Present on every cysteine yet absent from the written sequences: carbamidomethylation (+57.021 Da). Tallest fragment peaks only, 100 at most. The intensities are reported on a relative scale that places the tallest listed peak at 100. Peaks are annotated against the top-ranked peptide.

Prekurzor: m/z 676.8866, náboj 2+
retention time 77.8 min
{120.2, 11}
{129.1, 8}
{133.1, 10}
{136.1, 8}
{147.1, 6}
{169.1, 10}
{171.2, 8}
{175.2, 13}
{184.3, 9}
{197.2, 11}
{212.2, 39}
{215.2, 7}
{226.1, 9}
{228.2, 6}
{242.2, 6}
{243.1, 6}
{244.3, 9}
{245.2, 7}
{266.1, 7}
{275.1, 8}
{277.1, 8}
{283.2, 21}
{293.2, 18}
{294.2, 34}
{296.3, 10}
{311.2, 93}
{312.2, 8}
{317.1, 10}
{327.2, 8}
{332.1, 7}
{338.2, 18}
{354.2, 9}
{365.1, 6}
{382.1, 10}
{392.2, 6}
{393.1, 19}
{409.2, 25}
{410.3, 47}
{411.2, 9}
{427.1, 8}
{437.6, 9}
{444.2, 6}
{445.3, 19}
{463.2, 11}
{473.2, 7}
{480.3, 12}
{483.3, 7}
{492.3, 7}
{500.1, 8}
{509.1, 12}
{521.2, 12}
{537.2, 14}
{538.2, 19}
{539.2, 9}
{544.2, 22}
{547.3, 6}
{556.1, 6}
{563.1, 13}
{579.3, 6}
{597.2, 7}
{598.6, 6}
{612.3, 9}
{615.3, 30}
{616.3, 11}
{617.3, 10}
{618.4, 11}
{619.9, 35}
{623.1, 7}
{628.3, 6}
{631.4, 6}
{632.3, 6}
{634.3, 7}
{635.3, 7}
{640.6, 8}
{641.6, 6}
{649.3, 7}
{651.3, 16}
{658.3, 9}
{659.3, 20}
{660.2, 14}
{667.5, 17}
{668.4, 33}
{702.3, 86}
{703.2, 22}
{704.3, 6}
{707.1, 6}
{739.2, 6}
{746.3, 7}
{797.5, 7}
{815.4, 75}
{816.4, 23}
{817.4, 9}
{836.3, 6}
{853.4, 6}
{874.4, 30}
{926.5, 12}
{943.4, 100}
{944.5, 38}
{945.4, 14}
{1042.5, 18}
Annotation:
175.2	y1
212.2	b2
228.2	y2-H2O
283.2	a3
293.2	b3-H2O
294.2	b3-NH3
311.2	b3
317.1	y3
392.2	b4-H2O
393.1	b4-NH3
410.3	b4
411.2	b4 isotope
427.1	y4-H2O
445.3	y4
521.2	b5-NH3
538.2	b5
539.2	b5 isotope
544.2	y5
615.3	y6
616.3	y6 isotope
619.9	y12++
634.3	b6-NH3
651.3	b6
702.3	y7
703.2	y7 isotope
797.5	y8-H2O
815.4	y8
816.4	y8 isotope
926.5	y9-NH3
943.4	y9
944.5	y9 isotope
1042.5	y10
Leading candidate: NPVVQLSAVQAAR - 99%
Mods: none | Molecular formula: C58H101N19O18 | Monoisotopic mass: 1351.7572 Da | Error: +1.1 ppm | Share of listed intensity explained: 57% | Bond coverage: 11 of 12 | Protein: Importin subunit alpha-4 (Kpna3, O35344) | Location: 84-96 | Taxon: Mus musculus | Measured neutral mass: 1351.759 Da | Cleavage: one end was not made by the enzyme | Residues the ladder does not order: none

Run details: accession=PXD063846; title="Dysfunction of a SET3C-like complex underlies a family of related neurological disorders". The sample was obtained from Mus musculus. Sample conditions: material: cells; treatment: bait: wild-type EGFP-ANKRD11. Digestion of the proteins employed trypsin. Fragmented using HCD. Fragment masses are of low resolution, good to about 0.5 m/z.